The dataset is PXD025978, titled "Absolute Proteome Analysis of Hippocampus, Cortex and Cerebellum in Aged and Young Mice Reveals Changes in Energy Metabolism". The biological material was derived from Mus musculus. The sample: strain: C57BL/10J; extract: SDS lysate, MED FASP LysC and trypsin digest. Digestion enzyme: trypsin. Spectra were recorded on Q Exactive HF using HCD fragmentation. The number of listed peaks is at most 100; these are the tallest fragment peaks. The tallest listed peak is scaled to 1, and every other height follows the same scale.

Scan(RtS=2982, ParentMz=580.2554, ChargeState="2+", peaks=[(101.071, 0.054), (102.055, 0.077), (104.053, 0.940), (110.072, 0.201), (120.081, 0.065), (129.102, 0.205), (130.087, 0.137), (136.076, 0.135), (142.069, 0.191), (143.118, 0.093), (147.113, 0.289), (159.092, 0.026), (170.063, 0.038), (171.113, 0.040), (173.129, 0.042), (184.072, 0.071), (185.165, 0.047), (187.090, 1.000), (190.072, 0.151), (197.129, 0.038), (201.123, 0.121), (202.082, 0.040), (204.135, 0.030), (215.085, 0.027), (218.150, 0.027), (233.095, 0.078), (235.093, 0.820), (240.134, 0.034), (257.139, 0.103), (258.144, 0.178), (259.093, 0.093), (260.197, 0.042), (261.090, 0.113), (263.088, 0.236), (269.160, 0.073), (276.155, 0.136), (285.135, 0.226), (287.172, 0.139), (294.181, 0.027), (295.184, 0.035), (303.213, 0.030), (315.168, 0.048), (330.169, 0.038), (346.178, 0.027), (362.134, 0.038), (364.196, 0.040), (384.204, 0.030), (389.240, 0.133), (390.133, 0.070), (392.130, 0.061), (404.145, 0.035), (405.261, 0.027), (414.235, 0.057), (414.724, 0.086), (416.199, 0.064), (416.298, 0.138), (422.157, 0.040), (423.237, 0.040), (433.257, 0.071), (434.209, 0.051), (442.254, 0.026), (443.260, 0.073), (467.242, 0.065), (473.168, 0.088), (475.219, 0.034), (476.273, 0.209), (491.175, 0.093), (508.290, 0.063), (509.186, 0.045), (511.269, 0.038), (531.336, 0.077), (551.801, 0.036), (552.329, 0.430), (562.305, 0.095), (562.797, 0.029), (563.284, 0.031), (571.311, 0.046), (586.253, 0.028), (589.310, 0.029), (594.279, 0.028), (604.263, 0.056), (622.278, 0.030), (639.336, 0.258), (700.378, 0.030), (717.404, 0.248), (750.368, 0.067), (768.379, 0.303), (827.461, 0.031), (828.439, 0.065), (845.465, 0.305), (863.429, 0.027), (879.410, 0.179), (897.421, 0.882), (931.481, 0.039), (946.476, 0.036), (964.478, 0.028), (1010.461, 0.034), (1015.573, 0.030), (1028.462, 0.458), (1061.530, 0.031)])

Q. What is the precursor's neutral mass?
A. The calculation (m/z − 1.00728) × 2 returns 1158.496 Da.

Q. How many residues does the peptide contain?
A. A total of 9 residues.

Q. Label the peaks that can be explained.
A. 147.113 y1 +K, 276.155 y2 +E, 389.240 y3 +L, 476.273 y4 +S, 639.336 y5 +Y, 768.379 y6 +E, 897.421 y7 +E, 1028.462 y8 +M, 263.088 b2 +MM, 392.130 b3 +E, 129.102 y1-H2O, 130.087 y1-NH3, 258.144 y2-H2O, 750.368 y6-H2O, 879.410 y7-H2O, 235.093 a2, 173.129 internal-SL-CO, 201.123 internal-SL, 233.095 internal-ME-CO, 259.093 internal-EE, 261.090 internal-ME, 330.169 internal-SLE, 390.133 internal-MEE, 404.145 internal-EEY-H2O, 422.157 internal-EEY, 509.186 internal-EEYS, 102.055 imm E, 104.053 imm M, 136.076 imm Y

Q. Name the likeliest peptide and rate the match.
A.
1. MMEEYSLEK: 99%

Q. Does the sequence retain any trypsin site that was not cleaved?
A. It has none.

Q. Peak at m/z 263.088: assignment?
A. The peak at m/z 263.088 comes from b2, that is, the first 2 residues (MM), charge 1+.

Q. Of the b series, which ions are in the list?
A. b2 and b3.